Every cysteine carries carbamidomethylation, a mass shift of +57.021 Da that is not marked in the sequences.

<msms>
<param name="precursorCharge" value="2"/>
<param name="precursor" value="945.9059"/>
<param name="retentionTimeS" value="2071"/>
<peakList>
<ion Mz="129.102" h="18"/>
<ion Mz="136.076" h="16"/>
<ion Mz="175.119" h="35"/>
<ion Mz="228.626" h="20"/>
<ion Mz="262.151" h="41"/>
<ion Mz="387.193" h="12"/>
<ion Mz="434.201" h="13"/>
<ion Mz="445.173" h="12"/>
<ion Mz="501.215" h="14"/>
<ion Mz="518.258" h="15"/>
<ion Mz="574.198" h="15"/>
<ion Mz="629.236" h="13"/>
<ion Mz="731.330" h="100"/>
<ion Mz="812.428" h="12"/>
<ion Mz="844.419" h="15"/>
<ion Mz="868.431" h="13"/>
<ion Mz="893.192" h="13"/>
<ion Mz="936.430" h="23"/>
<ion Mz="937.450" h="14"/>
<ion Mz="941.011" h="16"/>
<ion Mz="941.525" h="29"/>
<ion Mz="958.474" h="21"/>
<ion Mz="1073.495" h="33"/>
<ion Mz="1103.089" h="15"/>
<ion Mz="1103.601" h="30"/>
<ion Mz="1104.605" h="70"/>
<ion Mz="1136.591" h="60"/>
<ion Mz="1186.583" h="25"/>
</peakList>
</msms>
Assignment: ADEEEMLDNLPEAGDSR [99%]
PTMs: none | Theoretical neutral mass: 1889.7949 Da | Bond coverage: 9 of 16 | Protein match: Ubiquitin-conjugating enzyme E2 T (UBE2T, Q9NPD8) | Position in protein: 157-173 | Taxon: Homo sapiens | Neutral mass: 1889.797 Da | Order taken from the database: A1-E5, P11-A13, G14-D15
Annotation: y1+ = 175.12, y2+ = 262.15, y4+ = 434.20, b5+ = 574.20, y7+ = 731.33, y8+ = 844.42, y9+ = 958.47, y10+ = 1073.50, y11+ = 1186.58

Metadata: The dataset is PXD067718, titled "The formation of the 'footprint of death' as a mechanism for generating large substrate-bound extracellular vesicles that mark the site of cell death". The material is from Homo sapiens. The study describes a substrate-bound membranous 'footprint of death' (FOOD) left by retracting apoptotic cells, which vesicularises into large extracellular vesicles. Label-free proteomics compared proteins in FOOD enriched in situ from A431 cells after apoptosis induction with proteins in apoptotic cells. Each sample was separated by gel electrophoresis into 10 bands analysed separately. Recorded for this sample: strain: A431; treatment: BH3-mimetic cocktail (ABT-737 plus S63845); dose: 2.5 µM ABT-737, 0.5 µM S63845. Proteolytic enzyme: trypsin. The spectra come from Orbitrap Eclipse, and fragmentation was by HCD.